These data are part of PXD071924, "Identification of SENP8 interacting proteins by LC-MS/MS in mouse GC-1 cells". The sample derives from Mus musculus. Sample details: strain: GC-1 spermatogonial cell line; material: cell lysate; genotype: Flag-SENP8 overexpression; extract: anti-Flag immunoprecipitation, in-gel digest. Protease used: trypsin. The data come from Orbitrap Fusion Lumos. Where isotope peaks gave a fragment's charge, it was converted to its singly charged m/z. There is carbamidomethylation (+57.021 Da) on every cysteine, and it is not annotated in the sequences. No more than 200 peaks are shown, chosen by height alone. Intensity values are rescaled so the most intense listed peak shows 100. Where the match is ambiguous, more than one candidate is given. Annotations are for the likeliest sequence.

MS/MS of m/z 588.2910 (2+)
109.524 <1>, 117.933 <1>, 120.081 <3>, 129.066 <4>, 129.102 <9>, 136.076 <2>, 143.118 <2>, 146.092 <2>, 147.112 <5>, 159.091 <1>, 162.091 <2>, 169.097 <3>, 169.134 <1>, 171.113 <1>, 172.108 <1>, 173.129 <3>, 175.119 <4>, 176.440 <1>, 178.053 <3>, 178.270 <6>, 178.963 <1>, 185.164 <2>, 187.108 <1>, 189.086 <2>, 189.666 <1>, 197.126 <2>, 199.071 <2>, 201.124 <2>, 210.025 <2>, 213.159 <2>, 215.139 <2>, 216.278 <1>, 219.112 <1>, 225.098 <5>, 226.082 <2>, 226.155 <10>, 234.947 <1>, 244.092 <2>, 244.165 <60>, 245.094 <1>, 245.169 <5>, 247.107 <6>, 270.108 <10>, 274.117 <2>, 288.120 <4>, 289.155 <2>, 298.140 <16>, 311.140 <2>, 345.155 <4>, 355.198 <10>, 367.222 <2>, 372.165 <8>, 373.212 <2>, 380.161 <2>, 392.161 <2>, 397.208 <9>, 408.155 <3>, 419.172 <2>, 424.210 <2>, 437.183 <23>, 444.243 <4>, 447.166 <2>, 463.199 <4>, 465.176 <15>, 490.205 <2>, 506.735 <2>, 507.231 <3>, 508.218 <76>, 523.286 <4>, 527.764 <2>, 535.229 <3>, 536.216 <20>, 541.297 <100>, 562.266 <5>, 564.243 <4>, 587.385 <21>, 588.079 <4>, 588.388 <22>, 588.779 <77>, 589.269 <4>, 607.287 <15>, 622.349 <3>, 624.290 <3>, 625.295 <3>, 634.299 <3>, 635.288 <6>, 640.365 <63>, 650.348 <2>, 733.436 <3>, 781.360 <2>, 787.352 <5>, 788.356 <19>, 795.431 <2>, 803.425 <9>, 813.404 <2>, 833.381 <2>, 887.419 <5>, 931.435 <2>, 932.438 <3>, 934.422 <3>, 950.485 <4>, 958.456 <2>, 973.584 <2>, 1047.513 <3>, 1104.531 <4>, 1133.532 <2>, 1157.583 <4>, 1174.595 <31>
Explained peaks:
| m/z | ion |
|---|---|
| 147.112 | y1 |
| 244.165 | y2 |
| 373.212 | y3 |
| 444.243 | y4 |
| 541.297 | y5 |
| 640.365 | y6 |
| 803.425 | y7 |
| 950.485 | y8 |
| 1047.513 | y9 |
| 1104.531 | y10 |
| 129.066 | b2 |
| 226.082 | b3 |
| 536.216 | b5 |
| 635.288 | b6 |
| 129.102 | y1-H2O |
| 226.155 | y2-H2O |
| 355.198 | y3-H2O |
| 523.286 | y5-H2O |
| 622.349 | y6-H2O |
| 508.218 | a5 |
| 607.287 | a6 |
| 169.097 | internal-PA |
| 169.134 | internal-VP-CO |
| 197.126 | internal-VP |
| 298.140 | internal-PAE |
| 311.140 | internal-FY |
| 397.208 | internal-VPAE |
| 408.155 | internal-N[Ammonia-loss]FY |
| 465.176 | internal-GN[Ammonia-loss]FY |
| 120.081 | Imm-F |
| 136.076 | Imm-Y |
| 245.169 | y2 isotope |
Best match: AGN[Ammonia-loss]FYVPAEPK
Match probability: 90%
Next best: none
Calculated monoisotopic mass: 1174.5659 Da | Error: +1.3 ppm | Share of listed intensity explained: 55% | Cleavages seen: 10 of 10 | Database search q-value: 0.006 | Precursor neutral mass: 1174.567 Da